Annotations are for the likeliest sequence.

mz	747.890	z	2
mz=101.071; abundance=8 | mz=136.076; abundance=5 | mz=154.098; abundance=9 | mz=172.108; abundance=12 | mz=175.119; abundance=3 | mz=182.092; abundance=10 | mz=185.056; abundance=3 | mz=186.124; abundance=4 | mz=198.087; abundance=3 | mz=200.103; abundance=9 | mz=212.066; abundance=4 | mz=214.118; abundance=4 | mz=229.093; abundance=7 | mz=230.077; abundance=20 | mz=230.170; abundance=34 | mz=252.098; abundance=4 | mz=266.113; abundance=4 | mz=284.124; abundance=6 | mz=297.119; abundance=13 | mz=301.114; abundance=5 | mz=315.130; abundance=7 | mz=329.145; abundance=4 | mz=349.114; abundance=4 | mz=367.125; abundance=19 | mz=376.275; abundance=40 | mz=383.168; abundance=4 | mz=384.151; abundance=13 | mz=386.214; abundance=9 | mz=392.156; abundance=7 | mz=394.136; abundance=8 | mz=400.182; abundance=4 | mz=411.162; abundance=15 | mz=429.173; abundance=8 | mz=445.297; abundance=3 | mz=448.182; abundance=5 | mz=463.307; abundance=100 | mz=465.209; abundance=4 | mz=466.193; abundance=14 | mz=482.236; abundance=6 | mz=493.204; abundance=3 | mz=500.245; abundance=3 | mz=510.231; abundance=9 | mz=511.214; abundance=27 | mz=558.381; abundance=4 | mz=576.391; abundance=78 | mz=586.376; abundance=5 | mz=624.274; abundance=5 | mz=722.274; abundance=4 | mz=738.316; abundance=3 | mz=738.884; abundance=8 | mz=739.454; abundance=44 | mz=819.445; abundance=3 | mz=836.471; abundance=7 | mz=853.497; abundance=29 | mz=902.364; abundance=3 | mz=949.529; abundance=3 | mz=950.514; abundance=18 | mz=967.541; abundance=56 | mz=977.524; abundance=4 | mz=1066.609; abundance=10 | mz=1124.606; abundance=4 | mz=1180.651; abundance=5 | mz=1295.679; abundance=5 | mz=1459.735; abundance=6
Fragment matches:
376.275: y1 +K(+229.16)
463.307: y2 +S
576.391: y3 +L
739.454: y4 +Y
853.497: y5 +N
967.541: y6 +N
1066.609: y7 +V
1180.651: y8 +N
1295.679: y9 +D
200.103: b2 +QA
315.130: b3 +D
429.173: b4 +N
445.297: y2-H2O
558.381: y3-H2O
836.471: y5-NH3
949.529: y6-H2O
950.514: y6-NH3
182.092: b2-H2O
297.119: b3-H2O
411.162: b4-H2O
510.231: b5-H2O
511.214: b5-NH3
624.274: b6-H2O
738.316: b7-H2O
902.364: b8-NH3
101.071: a1
172.108: a2
738.884: p-H2O++
186.124: int. NV-CO
214.118: int. NV
229.093: int. NN
230.077: int. DN
301.114: int. ADN
329.145: int. DNV
392.156: int. NNY
400.182: int. ADNV
136.076: imm(Y)
230.170: intact tag
Top candidate: QADNVNNYLSK(+229.16) (0.99)
Modified residues: a TMT 6/10/11-plex tag on K11
Backbone bonds with an ion: 9 of 10
Order not fixed by the main ion series: Q1-A2

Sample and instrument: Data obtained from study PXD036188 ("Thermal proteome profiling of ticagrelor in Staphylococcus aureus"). Derived from Staphylococcus aureus. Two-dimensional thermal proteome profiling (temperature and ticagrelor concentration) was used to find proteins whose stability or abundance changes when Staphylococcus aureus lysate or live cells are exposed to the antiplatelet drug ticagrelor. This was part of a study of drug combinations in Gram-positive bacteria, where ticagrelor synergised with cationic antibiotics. Recorded for this sample: tmt mix: ticagrelor doses and temperatures (2D thermal proteome profiling). Enzymatic digestion was performed using trypsin. Acquired on Q Exactive.